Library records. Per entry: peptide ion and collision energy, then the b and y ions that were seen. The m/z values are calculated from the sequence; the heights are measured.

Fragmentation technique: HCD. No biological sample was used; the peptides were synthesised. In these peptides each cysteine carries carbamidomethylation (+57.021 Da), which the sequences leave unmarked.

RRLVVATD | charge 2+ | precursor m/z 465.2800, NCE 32
134.0448 [0.200](y1) 235.0925 [1.000](y2)
263.1846 [0.300](b4^2) 306.1296 [0.110](y3)
312.7188 [0.520](b5^2) 348.2374 [0.770](b6^2)
398.7612 [0.980](b7^2) 405.1980 [0.030](y4)
426.2935 [0.030](b3) 525.3620 [0.090](b4)
624.4304 [0.120](b5) 695.4675 [0.150](b6)
773.4516 [0.040](y7)

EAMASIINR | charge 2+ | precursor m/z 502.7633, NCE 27
175.1190 [0.159](y1) 201.0870 [0.256](b2)
289.1619 [0.171](y2) 332.1275 [0.122](b3)
337.2032 [0.024](y6^2) 402.2459 [0.463](y3)
402.7234 [0.049](y7^2) 403.1646 [0.024](b4)
515.3300 [0.366](y4) 602.3621 [1.000](y5)
603.2807 [0.012](b6) 673.3992 [0.805](y6)
804.4396 [0.415](y7) 875.4767 [0.037](y8)

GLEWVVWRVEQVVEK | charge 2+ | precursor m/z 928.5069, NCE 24
147.1128 [0.470](y1) 171.1128 [0.060](b2)
276.1554 [1.000](y2) 300.1554 [0.120](b3)
375.2238 [0.790](y3) 474.2922 [0.230](y4)
486.2347 [0.170](b4) 585.3031 [0.330](b5)
602.3508 [0.380](y5) 627.8351 [0.070](b10^2)
684.3715 [0.230](b6) 685.8932 [0.100](y11^2)
691.8644 [0.570](b11^2) 731.3934 [0.110](y6)
741.3986 [0.590](b12^2) 778.9328 [0.580](y12^2)
790.9328 [0.130](b13^2) 830.4618 [0.130](y7)
843.4541 [0.180](y13^2) 855.4541 [0.150](b14^2)
870.4509 [0.100](b7) 986.5629 [0.120](y8)
1026.5520 [0.230](b8) 1125.6204 [0.180](b9)
1172.6422 [0.200](y9) 1254.6630 [0.370](b10)
1271.7107 [0.270](y10) 1370.7791 [0.100](y11)
1382.7216 [0.240](b11) 1481.7899 [0.440](b12)
1580.8584 [0.700](b13)

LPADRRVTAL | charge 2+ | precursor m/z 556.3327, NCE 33
132.1019 [0.030](y1) 203.1390 [0.030](y2)
211.1441 [0.030](b2) 304.1867 [0.010](y3)
355.2088 [0.040](b6^2) 358.2323 [0.450](y6^2)
397.2082 [0.060](b4) 404.7430 [0.010](b7^2)
415.7458 [0.020](y7^2) 451.2643 [0.010](y8^2)
455.2669 [0.030](b8^2) 490.7854 [0.070](b9^2)
499.7907 [1.000](y9^2) 553.3093 [0.020](b5)
559.3562 [0.020](y5) 715.4573 [0.050](y6)
901.5214 [0.010](y8)

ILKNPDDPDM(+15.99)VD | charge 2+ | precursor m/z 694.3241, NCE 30
134.0448 [0.090](y1) 227.1754 [0.580](b2)
233.1132 [0.490](y2) 380.1486 [0.140](y3)
469.3133 [1.000](b4) 504.7535 [0.300](b9^2)
578.2712 [0.810](b10^2) 592.2283 [0.800](y5)
627.8054 [0.130](b11^2) 681.3930 [0.160](b6)
707.2552 [0.130](y6) 796.4199 [0.710](b7)
919.3350 [0.450](y8) 1008.4996 [0.200](b9)
1033.3779 [0.180](y9) 1155.5350 [0.410](b10)
1161.4729 [0.620](y10)

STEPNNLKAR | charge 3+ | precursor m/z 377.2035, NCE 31
189.0870 [0.160](b2) 246.1561 [0.040](y2)
301.1927 [0.040](y5^2) 358.2141 [0.120](y6^2)
374.2510 [0.040](y3) 406.7405 [1.000](y7^2)
471.2618 [0.140](y8^2) 487.3351 [0.020](y4)
521.7856 [0.020](y9^2) 601.3780 [0.230](y5)
715.4210 [0.190](y6) 812.4737 [0.210](y7)

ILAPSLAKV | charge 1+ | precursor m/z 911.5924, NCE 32
227.1754 [0.180](b2) 246.1812 [0.180](y2)
298.2125 [0.130](b3) 317.2183 [0.180](y3)
430.3024 [0.130](y4) 482.2973 [0.260](b5)
595.3813 [0.220](b6) 614.3872 [1.000](y6)
666.4185 [0.190](b7) 685.4243 [0.490](y7)

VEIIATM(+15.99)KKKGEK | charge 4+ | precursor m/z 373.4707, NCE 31
147.1128 [0.320](y1) 197.1271 [0.390](y5^3)
229.1183 [0.400](b2) 322.5198 [0.040](y8^3)
333.1768 [0.150](y3) 342.2024 [0.090](b3)
359.2345 [0.050](y6^2) 383.8935 [0.100](y10^3)
432.7522 [0.110](y7^2) 461.2718 [0.160](y4)
483.2761 [0.430](y8^2) 518.7946 [1.000](y9^2)
526.3235 [0.020](b5) 575.3367 [0.640](y10^2)
589.3668 [0.130](y5) 717.4617 [0.130](y6)
864.4971 [0.040](y7) 965.5448 [0.040](y8)